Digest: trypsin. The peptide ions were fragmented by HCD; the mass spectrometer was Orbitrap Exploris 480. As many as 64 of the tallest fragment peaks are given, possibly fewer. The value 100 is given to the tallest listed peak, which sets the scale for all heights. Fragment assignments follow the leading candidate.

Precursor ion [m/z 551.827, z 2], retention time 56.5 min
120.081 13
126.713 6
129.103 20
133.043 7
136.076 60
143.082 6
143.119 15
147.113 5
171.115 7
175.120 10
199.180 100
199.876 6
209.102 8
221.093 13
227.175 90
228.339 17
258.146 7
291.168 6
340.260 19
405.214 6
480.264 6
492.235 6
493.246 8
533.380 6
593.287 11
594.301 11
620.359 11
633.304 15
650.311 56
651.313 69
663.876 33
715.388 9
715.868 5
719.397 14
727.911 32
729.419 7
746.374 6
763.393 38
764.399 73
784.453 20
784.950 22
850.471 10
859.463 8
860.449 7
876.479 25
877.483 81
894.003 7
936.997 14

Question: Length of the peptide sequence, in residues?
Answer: The peptide is 11 residues long.

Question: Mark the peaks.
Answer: 147.11 is y1 +K, 291.17 is y3 +SG, 405.21 is y4 +N, 492.24 is y5 +S, 593.29 is y6 +T, 650.31 is y7 +G, 763.39 is y8 +L, 876.48 is y9 +L, 227.18 is b2 +LL, 340.26 is b3 +L, 129.10 is y1-H2O, 746.37 is y8-NH3, 859.46 is y9-NH3, 199.18 is a2

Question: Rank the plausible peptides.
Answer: LLLLGTSNSGK (confidence 0.99)

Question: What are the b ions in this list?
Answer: b2 and b3.

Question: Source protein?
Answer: Guanine nucleotide-binding protein G(z) subunit alpha (Gnaz, O70443), residues 36 to 46.